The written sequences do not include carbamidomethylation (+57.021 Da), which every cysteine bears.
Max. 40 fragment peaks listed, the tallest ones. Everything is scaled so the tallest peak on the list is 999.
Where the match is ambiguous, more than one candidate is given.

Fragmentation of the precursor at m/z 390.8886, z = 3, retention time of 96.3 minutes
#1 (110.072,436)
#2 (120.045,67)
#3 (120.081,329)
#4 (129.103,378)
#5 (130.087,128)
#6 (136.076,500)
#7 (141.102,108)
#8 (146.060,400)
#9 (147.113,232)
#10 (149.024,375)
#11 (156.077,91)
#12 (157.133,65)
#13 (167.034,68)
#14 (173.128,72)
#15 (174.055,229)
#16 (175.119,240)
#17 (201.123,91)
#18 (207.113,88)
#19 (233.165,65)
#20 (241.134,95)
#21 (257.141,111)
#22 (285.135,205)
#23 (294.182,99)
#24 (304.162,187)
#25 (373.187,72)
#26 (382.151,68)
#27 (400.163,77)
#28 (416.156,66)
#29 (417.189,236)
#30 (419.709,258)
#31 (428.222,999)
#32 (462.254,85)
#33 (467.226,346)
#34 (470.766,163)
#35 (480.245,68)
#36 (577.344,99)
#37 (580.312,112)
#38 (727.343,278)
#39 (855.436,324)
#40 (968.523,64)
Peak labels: 110.07 = Imm-H | 136.08 = Imm-Y | 416.16 = HYD internal | 419.71 = b7-NH3++ | 428.22 = b7++ | 577.34 = b5 | 727.34 = PTIHYD internal | 855.44 = b7 | 968.52 = b8
Top candidate: KPTIHYDILA
Confidence in the match: 0.90
Molecular formula: C55H87N13O15; Calculated monoisotopic mass: 1169.6445 Da; Mass error: -0.4 ppm; Share of listed intensity explained: 38%; Backbone bonds with an ion: 3 of 9; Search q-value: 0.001

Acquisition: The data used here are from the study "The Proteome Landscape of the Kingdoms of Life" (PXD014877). Sample conditions: organism: Gallus gallus; fraction: high-pH fraction 7. The digestion used trypsin. Spectra from Q Exactive, fragmentation method HCD.